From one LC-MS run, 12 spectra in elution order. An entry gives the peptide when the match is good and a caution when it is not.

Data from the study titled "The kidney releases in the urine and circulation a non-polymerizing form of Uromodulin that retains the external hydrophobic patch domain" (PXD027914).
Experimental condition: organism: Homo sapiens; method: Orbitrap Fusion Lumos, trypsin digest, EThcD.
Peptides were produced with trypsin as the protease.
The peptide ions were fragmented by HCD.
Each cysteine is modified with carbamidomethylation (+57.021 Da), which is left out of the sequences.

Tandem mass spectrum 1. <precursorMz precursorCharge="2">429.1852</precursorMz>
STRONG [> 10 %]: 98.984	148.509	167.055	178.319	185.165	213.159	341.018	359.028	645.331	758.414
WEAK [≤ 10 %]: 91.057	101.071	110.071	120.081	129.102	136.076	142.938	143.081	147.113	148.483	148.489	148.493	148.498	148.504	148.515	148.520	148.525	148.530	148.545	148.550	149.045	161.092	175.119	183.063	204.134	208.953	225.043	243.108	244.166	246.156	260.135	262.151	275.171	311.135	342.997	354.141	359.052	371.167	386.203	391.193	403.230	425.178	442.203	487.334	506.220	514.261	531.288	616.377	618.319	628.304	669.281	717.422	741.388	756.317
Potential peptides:
  TSYDDTR - 85%
Explained intensity: 4% | Stretches of unproven order: D5-T6
Interpreted peaks:
161.092	a2
669.281	y5
506.220	y4
136.076	imm(Y)
175.119	y1
756.317	y6
391.193	y3

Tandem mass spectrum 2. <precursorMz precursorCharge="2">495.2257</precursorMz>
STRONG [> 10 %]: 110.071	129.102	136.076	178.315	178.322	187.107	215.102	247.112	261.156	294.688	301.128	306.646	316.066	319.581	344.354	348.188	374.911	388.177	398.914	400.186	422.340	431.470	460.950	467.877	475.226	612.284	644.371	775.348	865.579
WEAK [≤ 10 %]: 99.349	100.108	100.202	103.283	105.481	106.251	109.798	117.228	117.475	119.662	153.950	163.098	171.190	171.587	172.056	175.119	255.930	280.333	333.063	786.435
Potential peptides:
  DVYHGNER - 65%
Interpreted peaks:
306.646	y5 2+
612.284	y5
475.226	y4
187.107	a2
136.076	imm(Y)
775.348	y6
388.177	y6 2+
215.102	b2
110.071	imm(H)
175.119	y1

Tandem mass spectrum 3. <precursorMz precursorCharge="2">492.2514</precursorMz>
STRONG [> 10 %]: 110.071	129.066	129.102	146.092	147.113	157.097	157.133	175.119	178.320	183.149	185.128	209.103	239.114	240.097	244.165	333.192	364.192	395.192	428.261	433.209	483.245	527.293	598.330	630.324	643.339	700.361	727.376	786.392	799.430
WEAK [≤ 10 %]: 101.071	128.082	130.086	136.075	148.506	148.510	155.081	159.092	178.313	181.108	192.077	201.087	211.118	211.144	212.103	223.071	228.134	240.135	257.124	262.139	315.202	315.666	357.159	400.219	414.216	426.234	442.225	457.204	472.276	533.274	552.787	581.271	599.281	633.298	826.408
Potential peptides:
  QQPPAEWK - 85%
Explained intensity: 32% | Stretches of unproven order: A5-E6
Interpreted peaks:
727.376	y6
129.102	y1-H2O
364.192	y6 2+
630.324	y5
240.097	b2-NH3
239.114	b2-H2O
333.192	y2
395.192	internal-PPAE
483.245	precursor-H2O 2+
147.113	y1
101.071	a1
130.086	y1-NH3
257.124	b2
315.666	y5 2+
159.092	imm(W)
533.274	y4
633.298	b6-H2O
581.271	internal-PPAEW

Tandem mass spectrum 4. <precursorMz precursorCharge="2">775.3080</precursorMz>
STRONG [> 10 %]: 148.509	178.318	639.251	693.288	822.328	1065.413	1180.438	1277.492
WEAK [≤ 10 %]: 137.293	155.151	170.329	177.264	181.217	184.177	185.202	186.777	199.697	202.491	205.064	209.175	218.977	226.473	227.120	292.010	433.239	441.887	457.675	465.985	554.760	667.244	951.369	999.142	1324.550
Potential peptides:
  GTNPDNEEEEMER - 99%
Explained intensity: 38% | Stretches of unproven order: G1-N3, E9-R13
Interpreted peaks:
1277.492	y10
639.251	y10 2+
1065.413	y8
1180.438	y9
822.328	y6
693.288	y5
951.369	y7

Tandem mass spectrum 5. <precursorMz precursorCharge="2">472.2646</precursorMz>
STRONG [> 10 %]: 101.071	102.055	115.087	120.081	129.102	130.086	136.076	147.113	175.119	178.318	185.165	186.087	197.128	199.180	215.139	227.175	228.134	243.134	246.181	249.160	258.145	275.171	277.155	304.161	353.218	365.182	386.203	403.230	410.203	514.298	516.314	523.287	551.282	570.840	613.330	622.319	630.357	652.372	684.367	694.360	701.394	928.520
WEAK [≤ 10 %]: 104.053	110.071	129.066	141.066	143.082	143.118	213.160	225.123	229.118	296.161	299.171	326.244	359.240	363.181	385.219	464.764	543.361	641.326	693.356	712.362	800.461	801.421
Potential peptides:
  ELANLVER - 98%
Explained intensity: 47% | Stretches of unproven order: E1-L2
Interpreted peaks:
701.394	y6
215.139	a2
403.230	y3
630.357	y5
516.314	y4
175.119	y1
304.161	y2
684.367	y6-NH3
185.165	internal-LV-CO
186.087	internal-AN
243.134	b2
102.055	a1
613.330	y5-NH3
386.203	y3-NH3
410.203	b4-H2O
228.134	internal-NL
523.287	b5-H2O
225.123	b2-H2O
296.161	b3-H2O
299.171	internal-LAN
213.160	internal-LV
229.118	internal-VE
385.219	y3-H2O

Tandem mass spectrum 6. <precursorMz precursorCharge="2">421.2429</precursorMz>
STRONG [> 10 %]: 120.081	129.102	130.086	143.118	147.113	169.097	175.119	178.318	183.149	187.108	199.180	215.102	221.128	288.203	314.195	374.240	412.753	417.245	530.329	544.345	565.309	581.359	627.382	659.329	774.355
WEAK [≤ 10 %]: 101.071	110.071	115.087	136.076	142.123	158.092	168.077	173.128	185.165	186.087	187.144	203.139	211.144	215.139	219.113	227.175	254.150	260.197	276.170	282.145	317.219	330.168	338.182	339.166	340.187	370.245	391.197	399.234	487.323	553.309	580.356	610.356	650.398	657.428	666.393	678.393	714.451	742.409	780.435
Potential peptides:
  VDPIELR - 95%
Explained intensity: 40% | Stretches of unproven order: none
Interpreted peaks:
627.382	y5
314.195	y5 2+
417.245	y3
530.329	y4
288.203	y2
187.108	a2
175.119	y1
215.102	b2
340.187	internal-PIE
742.409	y6
158.092	y1-NH3
610.356	y5-NH3
399.234	y3-H2O
Likely interfering peptide: QGLGIGGLK (2+, m/z 421.76): y1 147.113, b2 186.087, y2 260.197, y3 317.219, y4 374.240, y5 487.323, y6 544.345, y7 657.428, y8 714.451

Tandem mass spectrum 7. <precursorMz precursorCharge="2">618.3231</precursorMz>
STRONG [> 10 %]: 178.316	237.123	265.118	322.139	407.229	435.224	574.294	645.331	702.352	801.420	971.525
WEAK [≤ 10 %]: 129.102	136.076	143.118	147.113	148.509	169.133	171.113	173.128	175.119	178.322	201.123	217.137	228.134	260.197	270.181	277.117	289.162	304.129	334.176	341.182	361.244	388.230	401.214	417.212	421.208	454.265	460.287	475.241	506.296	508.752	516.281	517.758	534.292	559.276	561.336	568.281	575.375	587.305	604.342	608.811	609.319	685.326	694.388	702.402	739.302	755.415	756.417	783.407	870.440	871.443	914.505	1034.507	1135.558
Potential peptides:
  TYGIVGAGEVGGR - 99%
Explained intensity: 81% | Stretches of unproven order: T1-Y2, G8-E9
Interpreted peaks:
801.420	y9
702.352	y8
971.525	y11
322.139	b3
237.123	a2
265.118	b2
407.229	a4
574.294	y6
645.331	y7
435.224	b4
914.505	y10
175.119	y1
136.076	imm(Y)
388.230	y4
143.118	internal-GI-CO
171.113	internal-GI
334.176	internal-YGI
304.129	b3-H2O
534.292	b5
289.162	y3
417.212	b4-H2O
609.319	precursor-H2O 2+
516.281	b5-H2O
270.181	internal-GIV
685.326	y8-NH3
783.407	y9-H2O
506.296	a5
401.214	y9 2+
228.134	internal-VGA

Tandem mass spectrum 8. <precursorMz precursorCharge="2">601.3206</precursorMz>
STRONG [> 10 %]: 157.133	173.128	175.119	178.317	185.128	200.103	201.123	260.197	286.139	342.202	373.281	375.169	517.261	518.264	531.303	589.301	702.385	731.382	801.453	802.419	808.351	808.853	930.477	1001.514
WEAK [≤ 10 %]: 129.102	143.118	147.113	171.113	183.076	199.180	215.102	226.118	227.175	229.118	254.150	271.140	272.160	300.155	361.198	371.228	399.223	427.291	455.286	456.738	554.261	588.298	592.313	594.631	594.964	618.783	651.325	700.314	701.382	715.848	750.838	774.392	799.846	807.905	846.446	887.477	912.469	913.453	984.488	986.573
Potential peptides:
  TVAQAEAGLWR - 98%
Explained intensity: 51% | Stretches of unproven order: T1-V2, E6-A7, G8-L9
Interpreted peaks:
1001.514	y9
173.128	a2
802.419	y7
201.123	b2
930.477	y8
731.382	y6
200.103	internal-AQ
531.303	y4
175.119	y1
913.453	y8-NH3
272.160	b3
456.738	y8-H2O 2+
361.198	y2
592.313	precursor-H2O 2+
143.118	internal-VA-CO
984.488	y9-NH3
171.113	internal-VA
254.150	b3-H2O
912.469	y8-H2O
271.140	internal-AQA
Likely interfering peptide: VDALVIAPADSK (2+, m/z 599.84): y1 147.113, b2 215.102, b3 286.139, b4 399.223, y5 517.261, y6 588.298, y7 701.382

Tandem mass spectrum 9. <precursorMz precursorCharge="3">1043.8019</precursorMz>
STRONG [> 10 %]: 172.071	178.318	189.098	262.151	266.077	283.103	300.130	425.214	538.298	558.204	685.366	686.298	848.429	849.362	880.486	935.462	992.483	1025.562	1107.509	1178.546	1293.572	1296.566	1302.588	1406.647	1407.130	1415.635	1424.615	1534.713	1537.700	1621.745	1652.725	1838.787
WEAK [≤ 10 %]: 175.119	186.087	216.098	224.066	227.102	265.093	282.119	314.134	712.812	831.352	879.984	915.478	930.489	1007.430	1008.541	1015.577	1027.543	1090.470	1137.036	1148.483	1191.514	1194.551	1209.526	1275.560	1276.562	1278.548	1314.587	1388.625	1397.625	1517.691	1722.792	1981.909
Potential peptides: unassigned

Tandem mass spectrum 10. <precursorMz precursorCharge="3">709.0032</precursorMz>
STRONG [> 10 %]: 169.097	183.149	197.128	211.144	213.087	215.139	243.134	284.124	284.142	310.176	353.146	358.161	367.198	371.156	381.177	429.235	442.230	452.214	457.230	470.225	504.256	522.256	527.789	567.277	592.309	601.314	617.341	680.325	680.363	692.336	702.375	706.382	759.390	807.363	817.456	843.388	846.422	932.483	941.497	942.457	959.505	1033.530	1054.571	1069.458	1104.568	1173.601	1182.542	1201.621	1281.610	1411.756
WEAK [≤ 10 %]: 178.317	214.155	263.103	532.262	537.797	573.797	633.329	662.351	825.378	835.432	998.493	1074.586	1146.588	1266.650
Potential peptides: no reliable match
Several fragments fit a peptide of similar m/z: ELPDASVPIPATDTVIHYGK (3+, m/z 708.37): b2 243.134, y3 367.198, y4 504.256, y5 617.341, y7 817.456, y8 932.483, y9 1033.530, y10 1104.568, y11 1201.621, y13 1411.756

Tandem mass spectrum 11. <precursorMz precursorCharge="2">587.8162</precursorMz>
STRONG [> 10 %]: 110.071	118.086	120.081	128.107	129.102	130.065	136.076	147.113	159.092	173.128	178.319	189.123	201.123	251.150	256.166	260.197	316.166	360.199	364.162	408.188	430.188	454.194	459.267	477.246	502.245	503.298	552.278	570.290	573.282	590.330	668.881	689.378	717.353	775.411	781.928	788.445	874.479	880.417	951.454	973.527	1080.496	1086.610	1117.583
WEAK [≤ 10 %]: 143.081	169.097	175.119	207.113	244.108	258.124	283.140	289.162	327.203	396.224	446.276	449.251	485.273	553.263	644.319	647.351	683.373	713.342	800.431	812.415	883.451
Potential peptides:
  AALASAPAFWAV - 90%
Explained intensity: 14% | Stretches of unproven order: S5-A6, P7-F9
Interpreted peaks:
159.092	imm(W)
189.123	y2
256.166	b3
120.081	imm(F)
118.086	y1
327.203	b4
800.431	b9
396.224	b5-H2O
485.273	b6
143.081	b2
Likely interfering peptide: QGLGDVIEAYEEVANR (3+, m/z 588.29): y1 175.119, y2 289.162, y3 360.199, y4 459.267, b6 570.290, b7 683.373, y6 717.353, b8 812.415, y7 880.417, b9 883.451, y8 951.454, y9 1080.496

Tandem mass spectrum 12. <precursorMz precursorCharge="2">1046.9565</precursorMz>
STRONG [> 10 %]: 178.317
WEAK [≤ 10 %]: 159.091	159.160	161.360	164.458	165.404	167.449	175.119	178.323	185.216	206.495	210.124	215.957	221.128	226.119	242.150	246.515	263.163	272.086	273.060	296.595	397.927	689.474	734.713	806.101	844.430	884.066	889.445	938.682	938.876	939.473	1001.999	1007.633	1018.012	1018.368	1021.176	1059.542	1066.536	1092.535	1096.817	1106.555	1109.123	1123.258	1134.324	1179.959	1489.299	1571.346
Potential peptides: not identified